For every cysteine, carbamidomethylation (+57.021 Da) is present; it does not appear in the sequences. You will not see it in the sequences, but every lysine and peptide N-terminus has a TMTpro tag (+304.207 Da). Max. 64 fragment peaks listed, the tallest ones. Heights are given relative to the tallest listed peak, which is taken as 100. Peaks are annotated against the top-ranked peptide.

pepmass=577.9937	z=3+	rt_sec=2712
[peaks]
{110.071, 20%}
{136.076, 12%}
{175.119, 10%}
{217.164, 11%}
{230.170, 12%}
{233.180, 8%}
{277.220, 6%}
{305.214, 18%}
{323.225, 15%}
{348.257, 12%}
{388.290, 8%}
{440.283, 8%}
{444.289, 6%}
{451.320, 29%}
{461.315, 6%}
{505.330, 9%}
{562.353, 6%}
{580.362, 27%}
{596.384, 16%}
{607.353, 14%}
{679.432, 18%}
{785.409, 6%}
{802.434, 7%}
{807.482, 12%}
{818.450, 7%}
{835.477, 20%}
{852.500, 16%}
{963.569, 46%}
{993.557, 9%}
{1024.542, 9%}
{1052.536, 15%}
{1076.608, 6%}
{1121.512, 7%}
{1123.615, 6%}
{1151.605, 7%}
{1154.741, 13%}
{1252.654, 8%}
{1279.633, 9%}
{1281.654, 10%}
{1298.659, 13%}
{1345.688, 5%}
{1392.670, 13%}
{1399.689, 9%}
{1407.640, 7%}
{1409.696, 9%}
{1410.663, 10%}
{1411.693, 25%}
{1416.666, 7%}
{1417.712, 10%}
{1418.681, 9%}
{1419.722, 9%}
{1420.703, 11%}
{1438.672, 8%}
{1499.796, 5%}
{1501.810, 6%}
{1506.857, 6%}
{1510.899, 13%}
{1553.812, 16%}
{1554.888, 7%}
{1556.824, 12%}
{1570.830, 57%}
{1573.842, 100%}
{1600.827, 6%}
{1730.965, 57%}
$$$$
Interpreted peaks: 451.320 [y(1) +K]; 580.362 [y(2) +E]; 679.432 [y(3) +V]; 461.315 [b(1) +R]; 835.477 [b(5)]; 1281.654 [b(8) +W[Dioxidation]VE]; 562.353 [y(2)-H2O]; 607.353 [b(2)-NH3]; 818.450 [b(5)-NH3]; 596.384 [a(2)]; 807.482 [a(5)]; 136.076 [imm(Y)]; 305.214 [tag ion]
Putative peptide: RYPGGW[Dioxidation]VEK (confidence 0.90)
Chemical formula: C67[13C]14H124N16[15N]4O21
Precursor error: -0.5 ppm
Explained intensity: 21%
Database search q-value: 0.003
Stretches of unproven order: Y2-G5

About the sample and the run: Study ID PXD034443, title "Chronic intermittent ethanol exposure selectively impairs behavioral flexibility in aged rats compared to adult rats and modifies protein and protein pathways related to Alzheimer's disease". The sample is from Rattus norvegicus. The sample: material: hippocampus; time: aged (70 weeks old at start); tmt mix: ethanol gavage and water gavage rats; fraction: 11. For digestion, trypsin was used. MS instrument: Q Exactive HF.